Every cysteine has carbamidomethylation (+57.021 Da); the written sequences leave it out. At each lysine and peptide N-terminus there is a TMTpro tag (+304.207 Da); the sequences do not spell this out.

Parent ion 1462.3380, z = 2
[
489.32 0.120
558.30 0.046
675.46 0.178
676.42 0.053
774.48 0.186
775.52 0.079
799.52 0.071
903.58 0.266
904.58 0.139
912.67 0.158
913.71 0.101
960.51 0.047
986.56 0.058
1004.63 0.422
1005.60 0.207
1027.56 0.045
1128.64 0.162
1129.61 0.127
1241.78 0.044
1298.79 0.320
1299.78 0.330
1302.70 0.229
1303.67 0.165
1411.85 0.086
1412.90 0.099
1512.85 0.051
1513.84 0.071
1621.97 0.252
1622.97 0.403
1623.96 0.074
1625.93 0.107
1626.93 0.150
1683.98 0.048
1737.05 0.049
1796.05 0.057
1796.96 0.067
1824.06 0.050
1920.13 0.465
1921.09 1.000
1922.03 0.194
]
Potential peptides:
#1 AIWVETPSNPLLGITDIAAVAQIAR - 0.99
Chemical formula: C127[13C]7H220N32[15N]2O38 | Calculated monoisotopic mass: 2922.6503 Da | Share of listed intensity explained: 64% | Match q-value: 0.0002 | From protein: Cystathionine gamma-synthase (KY5_5095, A0A291QF77) | Protein positions: 146-170 | Measured neutral mass: 2922.661 Da
Explained peaks: 489.32: b2; 558.30: y5; 675.46: b3; 676.42: b3 isotope; 774.48: b4; 775.52: b4 isotope; 799.52: y8; 903.58: b5; 904.58: b5 isotope; 912.67: y9; 913.71: y9 isotope; 960.51: y19++; 986.56: b6-H2O; 1004.63: b6; 1005.60: b6 isotope; 1027.56: y10; 1128.64: y11; 1129.61: y11 isotope; 1241.78: y12; 1298.79: y13; 1302.70: b9; 1303.67: b9 isotope; 1411.85: y14; 1512.85: b11; 1621.97: y16; 1625.93: b12; 1796.05: b14; 1796.96: b14 isotope; 1920.13: y19

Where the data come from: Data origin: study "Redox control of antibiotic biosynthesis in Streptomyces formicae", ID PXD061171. The biological source of the sample is Streptomyces formicae. Recorded for this sample: material: whole-cell biomass; medium: SFM agar; time: 5 days growth. The proteins underwent trypsin digestion. MS instrument: Orbitrap Eclipse | fragmentation: CID. The fragment scans are low resolution (about ±0.5 m/z).